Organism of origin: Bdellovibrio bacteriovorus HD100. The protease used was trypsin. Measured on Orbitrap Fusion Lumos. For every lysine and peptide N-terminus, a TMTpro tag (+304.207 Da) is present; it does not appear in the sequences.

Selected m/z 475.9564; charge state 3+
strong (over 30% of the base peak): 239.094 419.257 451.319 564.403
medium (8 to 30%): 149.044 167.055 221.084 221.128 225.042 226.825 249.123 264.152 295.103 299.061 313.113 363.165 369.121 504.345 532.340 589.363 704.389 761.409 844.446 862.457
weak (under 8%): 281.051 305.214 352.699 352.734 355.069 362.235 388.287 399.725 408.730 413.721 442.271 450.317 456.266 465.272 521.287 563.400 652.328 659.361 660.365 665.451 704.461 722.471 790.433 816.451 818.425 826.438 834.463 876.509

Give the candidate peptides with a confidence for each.
GGLGDGTLK [0.99]

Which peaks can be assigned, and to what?
451.319 → y1
419.257 → b2
564.403 → y2
532.340 → b3
589.363 → b4
704.389 → b5
761.409 → b6
844.446 → b7-H2O
504.345 → a3
862.457 → b7
362.235 → b1
305.214 → whole tag
834.463 → a7
704.461 → y4-H2O
352.734 → y4-H2O^2
665.451 → y3
876.509 → y6-H2O
722.471 → y4

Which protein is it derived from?
Tryptophan--tRNA ligase (trpS, Q6MQG1), residues 265 to 273.

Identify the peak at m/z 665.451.
That's y3 at m/z 665.451, in other words the last 3 residues (TLK), charge 1+.

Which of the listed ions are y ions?
y1, y2, y3 and y4.

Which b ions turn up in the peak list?
b1, b2, b3, b4, b5, b6 and b7.